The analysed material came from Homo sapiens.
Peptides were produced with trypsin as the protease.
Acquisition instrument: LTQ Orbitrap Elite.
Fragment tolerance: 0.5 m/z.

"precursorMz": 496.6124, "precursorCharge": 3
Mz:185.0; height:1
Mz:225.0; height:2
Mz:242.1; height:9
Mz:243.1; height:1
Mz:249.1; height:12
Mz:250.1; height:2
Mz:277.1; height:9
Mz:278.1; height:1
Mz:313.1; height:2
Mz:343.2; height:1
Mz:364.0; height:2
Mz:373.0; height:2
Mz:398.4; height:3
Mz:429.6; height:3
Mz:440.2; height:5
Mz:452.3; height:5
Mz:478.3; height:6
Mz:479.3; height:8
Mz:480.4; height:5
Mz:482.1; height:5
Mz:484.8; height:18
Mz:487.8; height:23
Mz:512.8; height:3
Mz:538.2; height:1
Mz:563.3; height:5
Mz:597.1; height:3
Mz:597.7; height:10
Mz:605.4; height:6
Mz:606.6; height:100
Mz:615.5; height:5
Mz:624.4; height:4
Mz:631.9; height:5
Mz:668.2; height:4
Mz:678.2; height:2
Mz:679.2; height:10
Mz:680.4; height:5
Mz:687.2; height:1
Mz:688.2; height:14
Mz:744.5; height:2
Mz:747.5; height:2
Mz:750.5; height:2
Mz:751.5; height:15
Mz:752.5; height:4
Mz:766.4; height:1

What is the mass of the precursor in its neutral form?
From (m/z − 1.00728) × 3 we get 1486.815 Da.

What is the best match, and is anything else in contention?
LYSTIR(+10)PYLESK(+8) (prob. 99%)

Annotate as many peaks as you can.
y2 (242.1), a2 (249.1), b2 (277.1), y10-H2O²⁺ or y10-NH3²⁺ (597.7), y10²⁺ (606.6), y11-H2O²⁺ (679.2), y11²⁺ (688.2)

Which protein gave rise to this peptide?
RRP12-like protein (RRP12, Q5JTH9), residues 772 to 783.